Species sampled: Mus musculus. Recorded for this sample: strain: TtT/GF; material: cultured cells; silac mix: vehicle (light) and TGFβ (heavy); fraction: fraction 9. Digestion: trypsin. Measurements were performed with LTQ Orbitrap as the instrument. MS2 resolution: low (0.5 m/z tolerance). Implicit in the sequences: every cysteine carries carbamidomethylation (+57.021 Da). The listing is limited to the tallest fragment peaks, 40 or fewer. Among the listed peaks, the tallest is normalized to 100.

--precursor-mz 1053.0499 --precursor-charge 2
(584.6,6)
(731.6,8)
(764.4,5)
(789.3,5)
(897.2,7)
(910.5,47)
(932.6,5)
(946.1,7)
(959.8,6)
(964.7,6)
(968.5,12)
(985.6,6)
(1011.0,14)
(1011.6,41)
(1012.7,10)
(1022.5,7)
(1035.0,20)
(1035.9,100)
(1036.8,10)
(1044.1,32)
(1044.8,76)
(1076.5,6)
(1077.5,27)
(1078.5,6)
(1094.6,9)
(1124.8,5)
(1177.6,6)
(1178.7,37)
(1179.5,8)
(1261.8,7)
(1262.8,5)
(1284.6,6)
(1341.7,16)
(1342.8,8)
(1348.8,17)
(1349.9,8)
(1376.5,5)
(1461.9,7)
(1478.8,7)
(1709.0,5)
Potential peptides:
1. QLASEDISHITPTQGFNIK[Label:13C(6)], 0.99
PTMs: a heavy SILAC label on K19; Chemical formula: C86[13C]6H147N25O31; Calculated monoisotopic mass: 2104.0896 Da; Precursor mass error: -2.1 ppm; Intensity explained: 49%; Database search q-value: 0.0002; From protein: ADP-ribosylation factor-like protein 3 (Arl3, Q9WUL7); Neutral mass: 2104.085 Da
Labelled peaks: y5+ 584.6, y13++ 731.6, y16++ 897.2, y8+ 910.5, y17++ 932.6, y9+ 1011.6, y9+ isotope 1012.7, precursor-H2O++ 1044.1, b10-H2O+ 1076.5, b10-NH3+ 1077.5, b10-NH3+ isotope 1078.5, b10+ 1094.6, y10+ 1124.8, b11-H2O+ 1177.6, b11-NH3+ 1178.7, b11-NH3+ isotope 1179.5, y11+ 1261.8, y11+ isotope 1262.8, y12+ 1348.8, y12+ isotope 1349.9, y13+ 1461.9, b16-NH3+ 1709.0